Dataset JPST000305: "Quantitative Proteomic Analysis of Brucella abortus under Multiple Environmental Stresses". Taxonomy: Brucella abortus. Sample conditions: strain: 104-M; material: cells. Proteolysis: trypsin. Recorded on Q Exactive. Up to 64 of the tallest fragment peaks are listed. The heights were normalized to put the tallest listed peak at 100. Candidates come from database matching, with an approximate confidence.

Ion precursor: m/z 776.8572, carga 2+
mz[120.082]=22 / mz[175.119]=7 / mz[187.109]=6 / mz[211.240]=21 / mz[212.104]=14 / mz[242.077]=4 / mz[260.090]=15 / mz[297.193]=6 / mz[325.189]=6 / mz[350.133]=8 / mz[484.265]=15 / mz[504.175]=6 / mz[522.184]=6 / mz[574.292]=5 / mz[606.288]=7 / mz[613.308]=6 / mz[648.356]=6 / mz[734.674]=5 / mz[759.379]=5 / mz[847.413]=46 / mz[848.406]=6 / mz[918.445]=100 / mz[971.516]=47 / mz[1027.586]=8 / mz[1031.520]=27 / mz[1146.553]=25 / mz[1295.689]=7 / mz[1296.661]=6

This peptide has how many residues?
It has 14 residues.

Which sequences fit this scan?
#1 DGSFDIAAYEHTAR: 99%

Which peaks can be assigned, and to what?
120.082 -> imm. F, 175.119 -> y1, 242.077 -> b3-H2O, 260.090 -> b3, 350.133 -> internal SFD, 484.265 -> y4, 504.175 -> b5-H2O, 522.184 -> b5, 613.308 -> y5, 847.413 -> y7, 918.445 -> y8, 1031.520 -> y9, 1146.553 -> y10